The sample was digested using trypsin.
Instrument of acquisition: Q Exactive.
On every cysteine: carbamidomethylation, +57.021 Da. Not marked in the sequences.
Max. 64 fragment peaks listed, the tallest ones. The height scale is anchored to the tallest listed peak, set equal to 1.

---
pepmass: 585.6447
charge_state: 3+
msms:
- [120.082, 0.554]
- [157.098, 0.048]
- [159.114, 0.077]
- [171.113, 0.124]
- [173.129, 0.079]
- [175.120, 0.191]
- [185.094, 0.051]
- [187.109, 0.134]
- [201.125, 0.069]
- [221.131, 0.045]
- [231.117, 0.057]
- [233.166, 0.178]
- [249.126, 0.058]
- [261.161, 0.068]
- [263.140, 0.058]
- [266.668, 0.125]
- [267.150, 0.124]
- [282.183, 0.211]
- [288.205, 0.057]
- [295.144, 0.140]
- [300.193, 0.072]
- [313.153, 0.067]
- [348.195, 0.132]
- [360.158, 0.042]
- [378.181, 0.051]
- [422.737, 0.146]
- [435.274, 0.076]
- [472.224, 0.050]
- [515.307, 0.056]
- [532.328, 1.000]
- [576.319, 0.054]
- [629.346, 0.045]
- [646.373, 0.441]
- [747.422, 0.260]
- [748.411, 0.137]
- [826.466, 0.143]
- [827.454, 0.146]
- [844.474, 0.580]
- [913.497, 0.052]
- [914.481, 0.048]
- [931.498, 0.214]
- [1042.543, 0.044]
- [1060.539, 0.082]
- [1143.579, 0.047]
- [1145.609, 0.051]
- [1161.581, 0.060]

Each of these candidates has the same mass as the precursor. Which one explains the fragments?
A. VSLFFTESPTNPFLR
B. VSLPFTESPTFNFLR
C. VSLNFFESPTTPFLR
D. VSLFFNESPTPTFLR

A - VSLFFTESPTNPFLR. Matched fragment ions of the b and y series: 14 for A, 5 for B, 7 for C and 6 for D.

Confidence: 0.99
Peak identities: imm. F (120.08); int SP-28 (157.10); a2 (159.11); int SL-28 (173.13); y1 (175.12); int SP (185.09); b2 (187.11); int SL (201.13); int FT-28 (221.13); int LF-28 (233.17); int FT (249.13); int LF (261.16); y4^2 (266.67); int FF-28 (267.15); b3-18 (282.18); y2 (288.21); int FF (295.14); b3 (300.19); int PTN (313.15); int SLF (348.20); y7^2 (422.74); y3 (435.27); y4-17 (515.31); y4 (532.33); b5-18 (576.32); y5-17 (629.35); y5 (646.37); y6 (747.42); y7-18 (826.47); y7-17 (827.45); y7 (844.47); y8-18 (913.50); y8-17 (914.48); y8 (931.50); y9-18 (1042.54); y9 (1060.54); y10-18 (1143.58); y10 (1161.58)